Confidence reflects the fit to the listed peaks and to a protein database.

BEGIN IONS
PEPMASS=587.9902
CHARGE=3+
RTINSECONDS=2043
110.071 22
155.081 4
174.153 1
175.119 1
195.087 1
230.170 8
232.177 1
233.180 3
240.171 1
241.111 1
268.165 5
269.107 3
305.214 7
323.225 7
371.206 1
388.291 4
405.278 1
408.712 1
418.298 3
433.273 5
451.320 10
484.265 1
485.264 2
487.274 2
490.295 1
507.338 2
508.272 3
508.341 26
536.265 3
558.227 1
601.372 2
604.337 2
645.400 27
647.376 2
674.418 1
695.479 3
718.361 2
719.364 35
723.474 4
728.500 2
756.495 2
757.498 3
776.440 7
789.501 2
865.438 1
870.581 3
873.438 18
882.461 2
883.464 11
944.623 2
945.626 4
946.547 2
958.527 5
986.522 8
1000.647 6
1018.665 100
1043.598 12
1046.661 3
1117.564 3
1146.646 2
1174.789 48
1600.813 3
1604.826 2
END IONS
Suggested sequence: [TMTpro]-QGGGDPGLMHGK[TMTpro] (99%)
Modified residues: a TMTpro tag on the N-terminus and a TMTpro tag on K12 | Theoretical neutral mass: 1760.9489 Da | Precursor mass error: -0.1 ppm | Backbone bonds with an ion: 10 of 11 | Protein's organism: Rattus norvegicus | Precursor neutral mass: 1760.949 Da
Explained peaks:
m/z 110.071: imm(H)
m/z 268.165: int(PGL)
m/z 305.214: whole tag
m/z 405.278: a1
m/z 433.273: b1
m/z 451.320: y1
m/z 490.295: b2
m/z 508.341: y2
m/z 536.265: int(PGLMH)
m/z 604.337: b4
m/z 645.400: y3
m/z 719.364: b5
m/z 776.440: y4
m/z 873.438: b7
m/z 946.547: y6
m/z 958.527: a8
m/z 986.522: b8
m/z 1043.598: y7
m/z 1117.564: b9

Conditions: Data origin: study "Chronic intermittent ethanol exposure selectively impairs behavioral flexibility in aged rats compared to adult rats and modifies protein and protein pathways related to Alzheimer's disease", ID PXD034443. The sample is from Rattus norvegicus. Sample details: material: hippocampus; time: aged (70 weeks old at start); tmt mix: ethanol gavage and water gavage rats; fraction: 1. Proteins were cut into peptides with trypsin. Acquisition was done on Q Exactive HF.